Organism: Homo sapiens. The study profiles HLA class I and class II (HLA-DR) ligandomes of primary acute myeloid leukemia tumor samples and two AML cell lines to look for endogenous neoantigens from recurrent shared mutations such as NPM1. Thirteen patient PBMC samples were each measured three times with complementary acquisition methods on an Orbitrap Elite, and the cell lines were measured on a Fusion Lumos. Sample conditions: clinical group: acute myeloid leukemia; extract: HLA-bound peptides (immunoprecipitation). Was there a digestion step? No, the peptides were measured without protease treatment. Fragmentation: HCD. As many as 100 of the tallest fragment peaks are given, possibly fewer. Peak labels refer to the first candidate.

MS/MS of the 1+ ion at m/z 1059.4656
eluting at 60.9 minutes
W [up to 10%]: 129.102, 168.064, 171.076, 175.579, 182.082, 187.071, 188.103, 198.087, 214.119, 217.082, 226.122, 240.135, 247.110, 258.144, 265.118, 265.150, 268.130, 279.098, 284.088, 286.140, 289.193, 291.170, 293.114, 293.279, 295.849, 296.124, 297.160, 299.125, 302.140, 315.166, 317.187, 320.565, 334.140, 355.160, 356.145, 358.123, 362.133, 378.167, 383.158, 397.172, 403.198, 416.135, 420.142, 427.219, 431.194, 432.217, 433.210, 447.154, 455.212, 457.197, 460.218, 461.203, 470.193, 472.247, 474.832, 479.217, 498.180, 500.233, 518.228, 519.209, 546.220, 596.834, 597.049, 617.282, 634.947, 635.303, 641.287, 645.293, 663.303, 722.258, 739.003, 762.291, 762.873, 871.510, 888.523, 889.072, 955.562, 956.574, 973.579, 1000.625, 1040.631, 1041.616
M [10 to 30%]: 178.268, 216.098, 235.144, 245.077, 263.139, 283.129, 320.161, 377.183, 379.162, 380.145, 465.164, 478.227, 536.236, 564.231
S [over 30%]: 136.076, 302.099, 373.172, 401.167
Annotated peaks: 182.082 is y1 +Y; 283.129 is y2 +T; 397.172 is y3 +N; 245.077 is b2 +DE; 302.099 is b3 +G; 401.167 is b4 +V; 564.231 is b5 +Y; 663.303 is b6 +V; 265.118 is y2-H2O; 379.162 is y3-H2O; 478.227 is y4-H2O; 479.217 is y4-NH3; 383.158 is b4-H2O; 546.220 is b5-H2O; 645.293 is b6-H2O; 217.082 is a2; 373.172 is a4; 536.236 is a5; 635.303 is a6; 268.130 is internal EGV-H2O; 286.140 is internal EGV; 315.166 is internal VNT; 320.161 is internal GVY; 377.183 is internal YVN; 136.076 is Y immonium
Best candidate: DEGVYVNTY (confident, 99%)
PTMs: none; Formula: C47H66N10O18; Precursor error: +2.5 ppm; Explained intensity: 53%; Order not shown by the fragments: D1-E2